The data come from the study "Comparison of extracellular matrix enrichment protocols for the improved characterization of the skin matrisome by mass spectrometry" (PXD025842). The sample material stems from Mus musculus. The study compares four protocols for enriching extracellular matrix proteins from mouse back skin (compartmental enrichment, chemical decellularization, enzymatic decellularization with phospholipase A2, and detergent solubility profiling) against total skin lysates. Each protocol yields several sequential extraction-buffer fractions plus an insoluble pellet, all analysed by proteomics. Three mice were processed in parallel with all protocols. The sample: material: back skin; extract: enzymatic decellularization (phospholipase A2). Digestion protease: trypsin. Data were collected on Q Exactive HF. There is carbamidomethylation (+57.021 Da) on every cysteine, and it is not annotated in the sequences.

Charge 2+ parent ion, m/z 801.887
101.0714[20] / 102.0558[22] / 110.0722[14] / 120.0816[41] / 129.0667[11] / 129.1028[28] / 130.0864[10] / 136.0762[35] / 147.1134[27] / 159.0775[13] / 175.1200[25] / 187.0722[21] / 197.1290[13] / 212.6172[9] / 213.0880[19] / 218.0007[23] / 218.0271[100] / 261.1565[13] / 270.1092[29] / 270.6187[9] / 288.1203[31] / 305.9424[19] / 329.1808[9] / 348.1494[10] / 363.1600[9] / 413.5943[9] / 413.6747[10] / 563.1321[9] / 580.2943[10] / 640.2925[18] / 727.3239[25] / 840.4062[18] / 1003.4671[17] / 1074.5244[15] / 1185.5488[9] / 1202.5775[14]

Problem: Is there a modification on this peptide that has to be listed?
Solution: Yes, deamidation on N12.

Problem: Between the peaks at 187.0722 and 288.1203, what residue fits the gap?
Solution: That is a gap of 101.0481, so it matches threonine (T) (residue mass 101.0477).

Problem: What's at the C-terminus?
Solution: Residue: lysine (K).

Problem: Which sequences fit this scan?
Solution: {"DATIQAYLSSGN[+0.9840]FSK": "90%"}

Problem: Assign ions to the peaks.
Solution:
101.0714  imm(Q)
120.0816  imm(F)
129.1028  y1-H2O
130.0864  y1-NH3
136.0762  imm(Y)
147.1134  y1
159.0775  a2
187.0722  b2
270.1092  b3-H2O
288.1203  b3
640.2925  y6
727.3239  y7
840.4062  y8
1003.4671  y9
1074.5244  y10
1185.5488  y11-NH3
1202.5775  y11

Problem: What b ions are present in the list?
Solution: b2 and b3.

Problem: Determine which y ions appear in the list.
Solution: y1, y6, y7, y8, y9, y10 and y11.

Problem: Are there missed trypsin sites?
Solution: Missed cleavages: none.

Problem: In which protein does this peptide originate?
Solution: Lysosome-associated membrane glycoprotein 1 (Lamp1, P11438), residues 166 to 180.